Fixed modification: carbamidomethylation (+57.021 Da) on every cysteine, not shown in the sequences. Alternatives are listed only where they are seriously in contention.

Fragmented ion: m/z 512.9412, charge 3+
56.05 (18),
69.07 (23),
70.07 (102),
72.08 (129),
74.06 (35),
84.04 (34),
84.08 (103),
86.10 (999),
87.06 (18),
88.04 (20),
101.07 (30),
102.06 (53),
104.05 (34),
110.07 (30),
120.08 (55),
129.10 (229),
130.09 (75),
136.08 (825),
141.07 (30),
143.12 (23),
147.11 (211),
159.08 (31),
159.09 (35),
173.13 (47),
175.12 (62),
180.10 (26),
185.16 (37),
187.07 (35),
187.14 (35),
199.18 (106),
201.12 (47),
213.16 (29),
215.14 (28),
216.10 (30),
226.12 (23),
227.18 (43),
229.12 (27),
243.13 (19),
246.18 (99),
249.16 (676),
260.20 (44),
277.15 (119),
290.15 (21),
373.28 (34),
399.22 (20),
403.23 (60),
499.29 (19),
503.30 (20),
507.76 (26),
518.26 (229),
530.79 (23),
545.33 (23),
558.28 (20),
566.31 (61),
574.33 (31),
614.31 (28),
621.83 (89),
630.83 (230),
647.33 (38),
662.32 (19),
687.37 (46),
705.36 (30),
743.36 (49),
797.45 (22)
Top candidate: YIEANKLCGDIIK
Match confidence: confident
Also possible: nothing close
Modifications: only the fixed ones
Formula: C68H113N17O21S
Intensity explained: 74%
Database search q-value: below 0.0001
Protein: Pyruvate carboxylase (CNAG_05907, J9VP17)
Residues: 918-930
Protein's organism: Cryptococcus neoformans
Order not fixed by the main ion series: N5-L7, G9-D10
Fragment annotation:
56.05 (18) (none),
69.07 (23) (none),
70.07 (102) (none),
72.08 (129) (none),
74.06 (35) (y1++),
84.04 (34) (immonium E-H2O),
84.08 (103) (immonium K-NH3),
86.10 (999) (immonium L/I),
87.06 (18) (immonium N),
88.04 (20) (immonium D),
101.07 (30) (none),
102.06 (53) (immonium E),
104.05 (34) (none),
110.07 (30) (none),
120.08 (55) (none),
129.10 (229) (y1-H2O),
130.09 (75) (y1-NH3),
136.08 (825) (immonium Y),
141.07 (30) (none),
143.12 (23) (none),
147.11 (211) (y1),
159.08 (31) (none),
159.09 (35) (none),
173.13 (47) (none),
175.12 (62) (none),
180.10 (26) (none),
185.16 (37) (none),
187.07 (35) (none),
187.14 (35) (y3++),
199.18 (106) (int(II-CO)),
201.12 (47) (int(DI-CO)),
213.16 (29) (none),
215.14 (28) (int(IE-CO)),
216.10 (30) (none),
226.12 (23) (none),
227.18 (43) (int(II)),
229.12 (27) (int(DI)),
243.13 (19) (int(IE)),
246.18 (99) (none),
249.16 (676) (a2),
260.20 (44) (y2),
277.15 (119) (b2),
290.15 (21) (none),
373.28 (34) (y3),
399.22 (20) (int(GDII)),
403.23 (60) (none),
499.29 (19) (none),
503.30 (20) (none),
507.76 (26) (none),
518.26 (229) (none),
530.79 (23) (y9++),
545.33 (23) (y5),
558.28 (20) (none),
566.31 (61) (y10++),
574.33 (31) (none),
614.31 (28) (none),
621.83 (89) (y11-H2O++),
630.83 (230) (y11++),
647.33 (38) (none),
662.32 (19) (none),
687.37 (46) (y12++),
705.36 (30) (y6),
743.36 (49) (none),
797.45 (22) (none)

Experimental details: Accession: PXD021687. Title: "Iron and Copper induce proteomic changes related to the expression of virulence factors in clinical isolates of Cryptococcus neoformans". Taxon: Cryptococcus neoformans VNI. Recorded for this sample: strain: clinical isolate 2807 (VNI); material: cytoplasmic protein extract of yeast cells; medium: minimal medium. Protein digestion was performed with trypsin. Instrument | Q Exactive HF.